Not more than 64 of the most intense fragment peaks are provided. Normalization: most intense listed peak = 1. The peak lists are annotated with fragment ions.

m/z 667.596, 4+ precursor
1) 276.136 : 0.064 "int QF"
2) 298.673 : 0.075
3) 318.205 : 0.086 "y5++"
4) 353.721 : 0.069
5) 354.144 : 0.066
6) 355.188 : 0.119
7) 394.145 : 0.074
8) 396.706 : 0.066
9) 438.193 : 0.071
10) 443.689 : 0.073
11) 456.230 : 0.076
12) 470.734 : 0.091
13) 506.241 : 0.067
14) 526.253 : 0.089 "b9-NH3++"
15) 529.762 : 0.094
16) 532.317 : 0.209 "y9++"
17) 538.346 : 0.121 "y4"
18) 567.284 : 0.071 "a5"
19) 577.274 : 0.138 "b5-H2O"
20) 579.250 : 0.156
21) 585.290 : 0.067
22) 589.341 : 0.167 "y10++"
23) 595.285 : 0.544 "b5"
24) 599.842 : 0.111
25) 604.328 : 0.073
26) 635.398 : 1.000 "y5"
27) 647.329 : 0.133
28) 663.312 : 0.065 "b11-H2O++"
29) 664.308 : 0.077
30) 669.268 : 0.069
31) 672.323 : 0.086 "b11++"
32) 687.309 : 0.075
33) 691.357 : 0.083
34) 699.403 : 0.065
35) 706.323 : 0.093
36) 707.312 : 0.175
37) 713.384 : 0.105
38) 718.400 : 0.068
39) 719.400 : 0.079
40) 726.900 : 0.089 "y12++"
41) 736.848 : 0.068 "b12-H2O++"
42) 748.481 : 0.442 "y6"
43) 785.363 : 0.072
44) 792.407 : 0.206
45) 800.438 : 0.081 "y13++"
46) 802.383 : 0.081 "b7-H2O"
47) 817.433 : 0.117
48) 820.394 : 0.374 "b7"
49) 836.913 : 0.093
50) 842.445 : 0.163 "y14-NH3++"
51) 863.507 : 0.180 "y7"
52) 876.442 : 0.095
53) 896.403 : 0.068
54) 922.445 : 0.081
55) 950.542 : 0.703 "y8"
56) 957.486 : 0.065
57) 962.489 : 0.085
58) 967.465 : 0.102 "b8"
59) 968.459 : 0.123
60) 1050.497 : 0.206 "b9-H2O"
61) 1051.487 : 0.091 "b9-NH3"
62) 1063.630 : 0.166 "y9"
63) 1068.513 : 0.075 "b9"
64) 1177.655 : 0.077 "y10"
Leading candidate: LQDHTPQFTFQFNISDLPIHLR (99%)
Calculated monoisotopic mass: 2666.3605 Da
Matched intensity: 62%
Backbone bonds with an ion: 13 of 21
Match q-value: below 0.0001
Precursor neutral mass: 2666.355 Da

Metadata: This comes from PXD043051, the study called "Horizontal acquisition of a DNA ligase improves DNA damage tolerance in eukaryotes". The sample material stems from Adineta vaga. Recorded for this sample: material: whole animal soluble protein extract. The proteins had been digested by trypsin. Mass spectrometer used: timsTOF Pro.